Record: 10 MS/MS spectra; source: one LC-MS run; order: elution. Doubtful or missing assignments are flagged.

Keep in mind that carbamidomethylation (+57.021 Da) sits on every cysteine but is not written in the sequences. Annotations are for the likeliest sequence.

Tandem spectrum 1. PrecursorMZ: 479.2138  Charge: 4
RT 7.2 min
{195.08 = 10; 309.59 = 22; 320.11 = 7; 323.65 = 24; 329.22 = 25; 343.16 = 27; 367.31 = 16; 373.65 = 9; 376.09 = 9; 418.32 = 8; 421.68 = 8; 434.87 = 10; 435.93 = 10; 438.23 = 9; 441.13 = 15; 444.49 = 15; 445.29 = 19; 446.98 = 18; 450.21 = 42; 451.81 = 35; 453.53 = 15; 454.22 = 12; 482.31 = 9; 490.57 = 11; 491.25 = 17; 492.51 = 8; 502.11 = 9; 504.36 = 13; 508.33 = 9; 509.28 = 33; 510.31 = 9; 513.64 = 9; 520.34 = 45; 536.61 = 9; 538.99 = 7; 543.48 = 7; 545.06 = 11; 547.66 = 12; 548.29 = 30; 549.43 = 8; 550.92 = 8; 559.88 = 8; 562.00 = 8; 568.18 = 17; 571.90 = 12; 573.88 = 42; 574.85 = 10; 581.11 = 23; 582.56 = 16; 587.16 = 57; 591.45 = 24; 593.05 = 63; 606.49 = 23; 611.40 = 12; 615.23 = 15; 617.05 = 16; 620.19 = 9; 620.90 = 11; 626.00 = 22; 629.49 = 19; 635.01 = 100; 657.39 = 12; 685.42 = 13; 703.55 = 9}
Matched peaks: {"635.01": "y13^2", "593.05": "y19^3", "509.28": "b6", "548.29": "y6", "591.45": "y12^2", "491.25": "y5", "367.31": "b8^2", "615.23": "b13^2", "504.36": "y10^2", "685.42": "y7", "454.22": "b10^2", "195.08": "b2", "376.09": "y4", "510.31": "b6 13C", "703.55": "y14^2 or b15-H2O^2", "549.43": "y6 13C"}
Proposed peptides:
- HGSGLGHSSSHGQHGS(fo)GSGR (confidence 0.35)
- HGSGLGHSSS(fo)HGQHGSGSGR (confidence 0.20)
- HGSGLGHSSSHGQHGSGS(fo)GR (confidence 0.15)
- HGSGLGHSS(fo)SHGQHGSGSGR (confidence 0.05)
- anything else (confidence 0.25)
The fragments leave the site open.
Observed mass: 1912.826 Da

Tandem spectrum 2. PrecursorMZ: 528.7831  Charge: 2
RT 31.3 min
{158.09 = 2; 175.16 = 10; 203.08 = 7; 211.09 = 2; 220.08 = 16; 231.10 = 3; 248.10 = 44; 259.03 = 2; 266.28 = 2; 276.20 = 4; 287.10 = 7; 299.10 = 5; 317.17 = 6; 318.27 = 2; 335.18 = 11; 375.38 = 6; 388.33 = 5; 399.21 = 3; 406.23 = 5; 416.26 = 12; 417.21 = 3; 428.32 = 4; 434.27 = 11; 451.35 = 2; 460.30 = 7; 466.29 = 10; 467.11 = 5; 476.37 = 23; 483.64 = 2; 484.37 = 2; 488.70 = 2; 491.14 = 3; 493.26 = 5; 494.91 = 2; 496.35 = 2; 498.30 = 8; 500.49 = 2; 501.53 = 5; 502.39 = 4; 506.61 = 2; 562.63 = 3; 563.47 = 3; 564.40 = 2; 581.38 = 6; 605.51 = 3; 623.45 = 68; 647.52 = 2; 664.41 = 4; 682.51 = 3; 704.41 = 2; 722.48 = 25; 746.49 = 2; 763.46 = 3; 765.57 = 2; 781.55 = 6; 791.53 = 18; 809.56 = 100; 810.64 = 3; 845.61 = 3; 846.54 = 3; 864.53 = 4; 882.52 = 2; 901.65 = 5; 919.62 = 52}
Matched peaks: no ion series assigned
Proposed peptides: unassigned
Observed mass: 1055.552 Da

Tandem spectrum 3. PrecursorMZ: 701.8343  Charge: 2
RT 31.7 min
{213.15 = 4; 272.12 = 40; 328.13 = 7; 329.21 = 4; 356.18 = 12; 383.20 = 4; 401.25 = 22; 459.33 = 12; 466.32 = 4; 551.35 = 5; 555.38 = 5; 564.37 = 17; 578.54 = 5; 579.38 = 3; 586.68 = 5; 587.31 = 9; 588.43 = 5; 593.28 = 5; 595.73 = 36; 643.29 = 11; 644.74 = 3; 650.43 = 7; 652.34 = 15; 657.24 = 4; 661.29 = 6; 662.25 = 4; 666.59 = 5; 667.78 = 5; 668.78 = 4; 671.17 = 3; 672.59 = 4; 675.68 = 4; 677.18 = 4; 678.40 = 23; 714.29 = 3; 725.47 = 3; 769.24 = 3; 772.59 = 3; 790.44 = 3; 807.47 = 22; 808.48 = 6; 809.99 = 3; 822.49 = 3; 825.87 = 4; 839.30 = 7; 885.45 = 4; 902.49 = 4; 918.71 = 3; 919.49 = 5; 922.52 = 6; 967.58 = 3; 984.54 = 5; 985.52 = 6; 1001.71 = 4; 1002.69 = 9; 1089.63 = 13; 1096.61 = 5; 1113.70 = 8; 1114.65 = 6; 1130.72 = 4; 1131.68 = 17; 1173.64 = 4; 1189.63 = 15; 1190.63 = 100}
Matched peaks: {"1190.63": "y10", "272.12": "y2", "595.73": "y10^2", "678.40": "y5", "401.25": "y3", "807.47": "y6", "1131.68": "b10", "564.37": "y4", "652.34": "y11^2", "1089.63": "y9", "643.29": "y11-H2O^2", "1002.69": "b9", "1113.70": "b10-H2O", "661.29": "y5-NH3", "985.52": "b9-NH3", "808.48": "y6 13C", "984.54": "b9-H2O", "1173.64": "y10-NH3", "213.15": "b2", "662.25": "y5-NH3 13C", "790.44": "y6-NH3", "725.47": "b7", "822.49": "b8-NH3"}
Proposed peptides:
- VITN(-nh3)ANENYEPR (confidence 0.40)
- VITNAN(-nh3)ENYEPR (confidence 0.35)
- anything else (confidence 0.25)
The fragments leave the site open.
Observed mass: 1401.654 Da

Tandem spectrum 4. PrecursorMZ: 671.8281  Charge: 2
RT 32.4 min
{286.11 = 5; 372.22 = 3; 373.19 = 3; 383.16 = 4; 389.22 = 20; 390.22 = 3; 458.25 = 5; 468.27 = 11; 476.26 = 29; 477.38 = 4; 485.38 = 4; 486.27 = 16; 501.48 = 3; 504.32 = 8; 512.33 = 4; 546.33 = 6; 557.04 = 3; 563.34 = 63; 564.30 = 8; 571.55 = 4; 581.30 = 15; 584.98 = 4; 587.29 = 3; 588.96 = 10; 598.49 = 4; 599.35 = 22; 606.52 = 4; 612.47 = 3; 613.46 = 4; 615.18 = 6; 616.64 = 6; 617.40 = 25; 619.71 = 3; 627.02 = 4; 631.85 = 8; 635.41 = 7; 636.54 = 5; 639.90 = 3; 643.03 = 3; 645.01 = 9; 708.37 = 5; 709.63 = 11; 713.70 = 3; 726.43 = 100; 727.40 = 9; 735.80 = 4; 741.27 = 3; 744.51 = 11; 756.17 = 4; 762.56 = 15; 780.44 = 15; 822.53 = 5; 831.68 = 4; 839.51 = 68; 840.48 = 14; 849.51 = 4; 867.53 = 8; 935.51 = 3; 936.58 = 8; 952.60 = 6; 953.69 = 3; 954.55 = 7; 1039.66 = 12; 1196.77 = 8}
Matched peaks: {"726.43": "y6", "839.51": "y7", "563.34": "y5", "476.26": "y4", "617.40": "b6", "599.35": "b6-H2O", "389.22": "y3", "486.27": "b5-H2O", "762.56": "b7-H2O", "780.44": "b7", "840.48": "y7 13C", "1039.66": "y9", "727.40": "y6 13C", "564.30": "y5 13C", "936.58": "b9-H2O", "504.32": "b5", "867.53": "b8", "1196.77": "b11", "954.55": "b9", "546.33": "y5-NH3", "952.60": "y8", "286.11": "b3-H2O", "708.37": "y6-H2O", "822.53": "y7-NH3", "458.25": "y4-H2O", "849.51": "b8-H2O", "477.38": "y4 13C", "584.98": "y10^2", "935.51": "y8-NH3", "373.19": "b4-H2O", "390.22": "y3 13C", "953.69": "y8 13C", "372.22": "y3-NH3"}
Proposed peptides:
- SSQ(deam)SLLYSSNQK (confidence 0.98)
Calculated monoisotopic mass: 1341.6412 Da | Precursor mass error: +0.3 ppm | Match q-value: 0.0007 | Observed mass: 1341.642 Da

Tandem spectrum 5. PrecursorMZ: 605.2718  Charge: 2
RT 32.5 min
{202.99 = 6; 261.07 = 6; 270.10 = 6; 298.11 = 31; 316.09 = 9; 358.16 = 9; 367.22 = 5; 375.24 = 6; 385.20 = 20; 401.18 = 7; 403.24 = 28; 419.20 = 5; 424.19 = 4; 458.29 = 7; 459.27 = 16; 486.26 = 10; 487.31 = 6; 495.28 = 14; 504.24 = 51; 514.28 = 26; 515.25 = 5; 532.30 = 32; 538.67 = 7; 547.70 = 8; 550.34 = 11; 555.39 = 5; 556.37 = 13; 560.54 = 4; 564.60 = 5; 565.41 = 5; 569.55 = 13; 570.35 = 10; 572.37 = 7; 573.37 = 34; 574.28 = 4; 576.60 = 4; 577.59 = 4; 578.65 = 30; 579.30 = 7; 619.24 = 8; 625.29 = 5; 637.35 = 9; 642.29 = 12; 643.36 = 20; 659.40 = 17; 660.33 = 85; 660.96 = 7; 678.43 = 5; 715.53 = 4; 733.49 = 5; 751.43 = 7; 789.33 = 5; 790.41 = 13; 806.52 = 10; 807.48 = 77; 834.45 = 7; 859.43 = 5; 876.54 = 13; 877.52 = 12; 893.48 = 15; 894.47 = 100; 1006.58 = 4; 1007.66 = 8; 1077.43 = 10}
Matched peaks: {"894.47": "y8", "660.33": "y6", "807.48": "y7", "504.24": "y9^2", "573.37": "y5", "532.30": "b5-H2O", "298.11": "b3-H2O", "403.24": "b4", "643.36": "y6-NH3", "385.20": "b4-H2O", "459.27": "y4", "495.28": "y9-H2O^2", "556.37": "y5-NH3", "790.41": "y7-NH3", "876.54": "y8-H2O", "642.29": "y6-H2O", "550.34": "b5", "316.09": "b3", "358.16": "y3", "637.35": "b6", "619.24": "b6-H2O", "1007.66": "y9", "751.43": "b7", "834.45": "b8-H2O", "375.24": "a4", "202.99": "b2", "733.49": "b7-H2O", "789.33": "y7-H2O", "555.39": "y5-H2O", "574.28": "y5 13C"}
Proposed peptides:
- DSLSFSNTN(-nh3)NK (confidence 0.50)
- DSLSFSNTNN(-nh3)K (confidence 0.15)
- DSLSFSN(-nh3)TNNK (confidence 0.05)
- anything else (confidence 0.30)
The fragments leave the site open.
Observed mass: 1208.529 Da

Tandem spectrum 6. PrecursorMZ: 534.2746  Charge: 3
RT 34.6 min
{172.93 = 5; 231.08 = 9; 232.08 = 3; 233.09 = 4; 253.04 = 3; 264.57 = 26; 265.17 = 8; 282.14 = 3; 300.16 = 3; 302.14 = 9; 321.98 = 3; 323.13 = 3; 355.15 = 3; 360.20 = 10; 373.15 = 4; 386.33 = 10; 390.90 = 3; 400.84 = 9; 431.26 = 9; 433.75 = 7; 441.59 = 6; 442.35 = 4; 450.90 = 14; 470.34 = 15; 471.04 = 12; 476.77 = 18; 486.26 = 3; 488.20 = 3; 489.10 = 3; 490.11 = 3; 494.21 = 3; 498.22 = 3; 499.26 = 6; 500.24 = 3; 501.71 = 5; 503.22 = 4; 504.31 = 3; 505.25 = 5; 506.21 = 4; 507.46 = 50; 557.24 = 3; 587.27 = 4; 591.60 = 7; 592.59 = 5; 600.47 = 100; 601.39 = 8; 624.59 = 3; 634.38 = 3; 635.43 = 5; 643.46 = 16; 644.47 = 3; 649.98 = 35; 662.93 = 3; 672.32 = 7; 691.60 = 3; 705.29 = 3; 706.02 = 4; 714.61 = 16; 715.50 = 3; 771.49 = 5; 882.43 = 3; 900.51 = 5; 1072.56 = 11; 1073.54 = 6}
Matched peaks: {"600.47": "y10^2", "507.46": "y9^2", "649.98": "y11^2", "264.57": "y5^2", "476.77": "y12^3", "643.46": "y6", "714.61": "y12^2", "450.90": "y8^2", "1072.56": "b9", "386.33": "y7^2", "360.20": "y3", "400.84": "y10^3", "431.26": "y4", "302.14": "b3", "1073.54": "b9 13C", "771.49": "y7", "900.51": "y8", "587.27": "b5", "644.47": "y6 13C"}
Proposed peptides:
- GDEVWIEKDPAKGR with an M+1 precursor (confidence 0.99)
Calculated monoisotopic mass: 1598.8053 Da | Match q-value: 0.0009 | Observed mass: 1599.802 Da (M+1 peak)

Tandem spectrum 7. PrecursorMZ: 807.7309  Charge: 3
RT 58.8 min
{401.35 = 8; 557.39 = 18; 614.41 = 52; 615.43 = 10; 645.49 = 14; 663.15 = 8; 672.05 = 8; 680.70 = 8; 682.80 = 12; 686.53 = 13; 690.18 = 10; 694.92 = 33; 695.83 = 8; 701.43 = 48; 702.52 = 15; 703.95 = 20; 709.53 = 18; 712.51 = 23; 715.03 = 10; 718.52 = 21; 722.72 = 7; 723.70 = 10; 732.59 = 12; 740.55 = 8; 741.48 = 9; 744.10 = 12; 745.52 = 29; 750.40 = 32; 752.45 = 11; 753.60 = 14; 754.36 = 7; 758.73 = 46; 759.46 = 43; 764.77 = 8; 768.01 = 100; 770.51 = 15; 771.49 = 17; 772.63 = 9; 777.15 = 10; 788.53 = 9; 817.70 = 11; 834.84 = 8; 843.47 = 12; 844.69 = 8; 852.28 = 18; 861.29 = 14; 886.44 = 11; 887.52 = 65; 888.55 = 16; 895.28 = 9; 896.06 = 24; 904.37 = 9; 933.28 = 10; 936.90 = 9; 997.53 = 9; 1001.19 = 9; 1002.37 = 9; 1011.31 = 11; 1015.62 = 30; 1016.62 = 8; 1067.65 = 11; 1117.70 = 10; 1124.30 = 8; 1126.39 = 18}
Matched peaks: {"768.01": "b13^2", "887.52": "y9", "614.41": "y6", "701.43": "y7", "694.92": "b12-H2O^2", "1015.62": "y10", "703.95": "b12^2", "557.39": "y5", "1126.39": "y20^2", "771.49": "y8-NH3", "888.55": "y9 13C", "702.52": "y7 13C", "770.51": "y8-H2O", "1067.65": "b20^2", "615.43": "y6 13C", "772.63": "y8-NH3 13C", "788.53": "y8", "904.37": "b16^2", "1016.62": "y10 13C", "401.35": "y3", "1124.30": "b21^2"}
Proposed peptides:
- VASFCD(-h2o)HMFNSKQVSSGGVLLR (confidence 0.40)
- VAS(-h2o)FCDHMFNSKQVSSGGVLLR (confidence 0.25)
- VASFCDHMFNS(-h2o)KQVSSGGVLLR (confidence 0.15)
- anything else (confidence 0.20)
The fragments leave the site open.
Observed mass: 2420.171 Da

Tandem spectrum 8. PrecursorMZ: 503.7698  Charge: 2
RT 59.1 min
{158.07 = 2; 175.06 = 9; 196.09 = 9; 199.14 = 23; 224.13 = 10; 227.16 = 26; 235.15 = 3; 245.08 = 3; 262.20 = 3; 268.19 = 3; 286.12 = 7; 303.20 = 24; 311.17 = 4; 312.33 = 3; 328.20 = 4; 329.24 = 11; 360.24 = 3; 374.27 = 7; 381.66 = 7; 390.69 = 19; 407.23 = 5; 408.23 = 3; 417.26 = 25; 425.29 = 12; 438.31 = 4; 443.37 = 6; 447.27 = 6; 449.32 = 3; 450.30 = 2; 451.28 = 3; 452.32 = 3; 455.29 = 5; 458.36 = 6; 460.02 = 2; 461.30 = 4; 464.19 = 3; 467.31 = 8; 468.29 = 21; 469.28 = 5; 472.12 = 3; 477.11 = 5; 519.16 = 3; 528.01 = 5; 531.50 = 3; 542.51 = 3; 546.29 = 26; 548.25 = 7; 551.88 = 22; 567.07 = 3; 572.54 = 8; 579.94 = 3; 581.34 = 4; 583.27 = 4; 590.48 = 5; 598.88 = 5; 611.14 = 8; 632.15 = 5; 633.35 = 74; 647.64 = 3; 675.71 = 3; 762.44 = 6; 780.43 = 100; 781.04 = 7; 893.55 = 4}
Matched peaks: {"780.43": "y8", "633.35": "y7", "227.16": "b2", "546.29": "y6", "417.26": "y5", "303.20": "y3", "199.14": "a2", "390.69": "y8^2", "175.06": "y1", "374.27": "b3", "447.27": "y9^2", "443.37": "b4-H2O", "762.44": "y8-H2O", "590.48": "b5", "893.55": "y9", "461.30": "b4", "360.24": "y4", "158.07": "y1-NH3"}
Proposed peptides:
- LLFSEGGAGR (confidence 0.99)
Calculated monoisotopic mass: 1005.5243 Da | Precursor mass error: +0.7 ppm | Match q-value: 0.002 | Observed mass: 1005.525 Da | Peptide ends: one end was not made by the enzyme

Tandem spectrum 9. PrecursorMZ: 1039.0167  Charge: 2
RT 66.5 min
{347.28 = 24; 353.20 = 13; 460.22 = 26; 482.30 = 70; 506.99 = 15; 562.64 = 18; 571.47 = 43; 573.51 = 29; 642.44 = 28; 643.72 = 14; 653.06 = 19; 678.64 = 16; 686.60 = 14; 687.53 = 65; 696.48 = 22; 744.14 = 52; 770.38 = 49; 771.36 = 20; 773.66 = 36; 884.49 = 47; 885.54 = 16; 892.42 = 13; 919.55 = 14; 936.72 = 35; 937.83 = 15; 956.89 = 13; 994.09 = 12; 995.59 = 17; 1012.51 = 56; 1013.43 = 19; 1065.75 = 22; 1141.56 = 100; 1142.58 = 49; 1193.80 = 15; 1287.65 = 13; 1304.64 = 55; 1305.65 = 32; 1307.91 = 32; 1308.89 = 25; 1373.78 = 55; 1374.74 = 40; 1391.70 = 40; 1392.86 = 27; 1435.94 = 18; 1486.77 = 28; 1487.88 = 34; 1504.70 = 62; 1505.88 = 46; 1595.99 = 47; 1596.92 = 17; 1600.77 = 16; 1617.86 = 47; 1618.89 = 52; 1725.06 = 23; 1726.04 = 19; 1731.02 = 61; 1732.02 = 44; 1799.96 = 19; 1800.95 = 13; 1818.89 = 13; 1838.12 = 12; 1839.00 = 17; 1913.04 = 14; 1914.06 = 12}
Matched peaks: {"1141.56": "b9", "482.30": "b4", "1504.70": "b12", "1731.02": "b14", "1012.51": "b8", "1304.64": "b10", "1618.89": "b13 13C", "1142.58": "b9 13C", "770.38": "b6", "1595.99": "y13", "884.49": "b7", "1617.86": "b13", "1505.88": "b12 13C", "1732.02": "b14 13C", "1391.70": "b11", "773.66": "y7", "936.72": "y8", "1305.65": "b10 13C", "1307.91": "y11", "573.51": "y5", "642.44": "b5", "1486.77": "b12-H2O", "1392.86": "b11 13C", "1308.89": "y11 13C", "347.28": "y3", "1725.06": "y14", "1065.75": "y9", "771.36": "b6 13C", "1799.96": "b15-H2O", "1013.43": "b8 13C", "1726.04": "y14 13C", "1435.94": "y12", "1596.92": "y13 13C", "1839.00": "y15 13C", "995.59": "b8-NH3", "885.54": "b7 13C", "1600.77": "b13-NH3", "937.83": "y8 13C", "1193.80": "y10", "1913.04": "b16-H2O", "919.55": "y15^2", "686.60": "y6", "1287.65": "b10-NH3", "353.20": "b3", "1838.12": "y15"}
Proposed peptides:
- QE(-h2o)IECQNQEYSLLLSIK (confidence 0.65)
- QEIE(-h2o)CQNQEYSLLLSIK (confidence 0.20)
- anything else (confidence 0.15)
The fragments leave the site open.
Organism: Homo sapiens | Observed mass: 2076.019 Da

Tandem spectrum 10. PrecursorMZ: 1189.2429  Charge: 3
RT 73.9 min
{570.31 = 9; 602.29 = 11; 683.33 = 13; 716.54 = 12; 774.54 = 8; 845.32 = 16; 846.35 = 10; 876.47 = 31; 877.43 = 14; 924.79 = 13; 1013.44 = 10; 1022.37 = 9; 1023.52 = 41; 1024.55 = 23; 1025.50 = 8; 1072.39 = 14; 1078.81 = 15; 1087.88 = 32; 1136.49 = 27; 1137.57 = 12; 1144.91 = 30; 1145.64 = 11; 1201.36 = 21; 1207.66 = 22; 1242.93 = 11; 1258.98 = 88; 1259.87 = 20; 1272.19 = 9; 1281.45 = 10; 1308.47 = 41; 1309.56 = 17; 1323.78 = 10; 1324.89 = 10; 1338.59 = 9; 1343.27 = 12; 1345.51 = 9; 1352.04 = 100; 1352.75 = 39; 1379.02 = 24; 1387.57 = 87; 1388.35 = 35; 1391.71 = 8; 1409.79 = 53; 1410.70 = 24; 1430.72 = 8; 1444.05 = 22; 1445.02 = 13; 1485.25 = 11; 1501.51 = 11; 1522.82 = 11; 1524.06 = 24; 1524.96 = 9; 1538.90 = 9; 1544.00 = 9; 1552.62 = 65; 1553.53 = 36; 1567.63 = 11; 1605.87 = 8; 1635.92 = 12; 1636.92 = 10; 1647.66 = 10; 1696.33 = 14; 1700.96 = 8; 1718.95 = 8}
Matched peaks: {"1352.04": "y24^2", "1258.98": "y22^2", "1387.57": "y25^2", "1552.62": "y28^2", "1409.79": "y12", "1023.52": "y8", "1308.47": "y23^2", "1087.88": "y19^2", "876.47": "y7", "1410.70": "y12 13C", "1024.55": "y8 13C", "1207.66": "y10", "1696.33": "b31^2", "877.43": "y7 13C", "924.79": "y16^2", "1343.27": "y24-H2O^2", "1635.92": "y14", "716.54": "y6", "1522.82": "y13", "602.29": "y5", "1636.92": "y14 13C", "1544.00": "y28-H2O^2", "1272.19": "b24^2", "1605.87": "b15", "1391.71": "y12-H2O"}
Proposed peptides:
- EGFQGCLASVDLN(deam)GRLPDLISDALFCNGQIER (confidence 0.75)
- anything else (confidence 0.25)
Observed mass: 3564.707 Da

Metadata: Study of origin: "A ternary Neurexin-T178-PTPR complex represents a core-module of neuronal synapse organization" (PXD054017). The study covers Mus musculus and Rattus norvegicus. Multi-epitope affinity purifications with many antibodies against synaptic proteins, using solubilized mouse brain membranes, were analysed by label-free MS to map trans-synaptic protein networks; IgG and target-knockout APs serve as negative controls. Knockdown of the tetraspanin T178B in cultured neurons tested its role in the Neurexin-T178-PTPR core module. Sample details: material: brain membrane fraction; genotype: HA-CBLN1 knock-in; treatment: affinity purification with anti-HA-CBLN1; method: Orbitrap Elite, CID top10. Proteolysis: trypsin. Low-resolution MS/MS; allow 0.5 m/z on fragment masses.